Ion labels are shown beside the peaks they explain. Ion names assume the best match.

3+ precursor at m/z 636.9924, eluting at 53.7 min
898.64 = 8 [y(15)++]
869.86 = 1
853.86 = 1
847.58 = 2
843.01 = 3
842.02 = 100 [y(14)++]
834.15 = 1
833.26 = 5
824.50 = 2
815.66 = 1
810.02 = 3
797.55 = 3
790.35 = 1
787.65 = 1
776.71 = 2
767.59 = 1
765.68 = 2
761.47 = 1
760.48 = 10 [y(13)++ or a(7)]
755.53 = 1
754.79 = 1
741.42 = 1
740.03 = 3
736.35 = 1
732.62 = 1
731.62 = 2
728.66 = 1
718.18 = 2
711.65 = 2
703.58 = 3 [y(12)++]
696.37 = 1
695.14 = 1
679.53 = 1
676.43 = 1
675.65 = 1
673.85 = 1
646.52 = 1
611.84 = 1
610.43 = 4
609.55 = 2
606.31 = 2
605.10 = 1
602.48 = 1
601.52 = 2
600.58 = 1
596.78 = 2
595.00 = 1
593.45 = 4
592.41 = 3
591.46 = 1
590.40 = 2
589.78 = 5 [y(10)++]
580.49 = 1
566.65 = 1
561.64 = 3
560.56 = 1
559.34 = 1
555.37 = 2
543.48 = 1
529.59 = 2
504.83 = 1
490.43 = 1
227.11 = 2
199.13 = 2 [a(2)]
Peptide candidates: {"IIYNNLGIDEGAWM[+15.9949]KR": "98%"}
PTMs: oxidation on M14
Calculated monoisotopic mass: 1907.9564 Da
Error: -0.5 ppm
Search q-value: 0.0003
Order not shown by the fragments: Y3-N4, N5-L6, G7-R16

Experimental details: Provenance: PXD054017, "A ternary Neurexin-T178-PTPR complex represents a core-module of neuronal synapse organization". Species in the dataset: Mus musculus and Rattus norvegicus. Experimental condition: material: brain membrane fraction; treatment: affinity purification with anti-GBRG2; method: Orbitrap Elite, CID top10. Cleaved with trypsin. The fragment scans are low resolution (about ±0.5 m/z).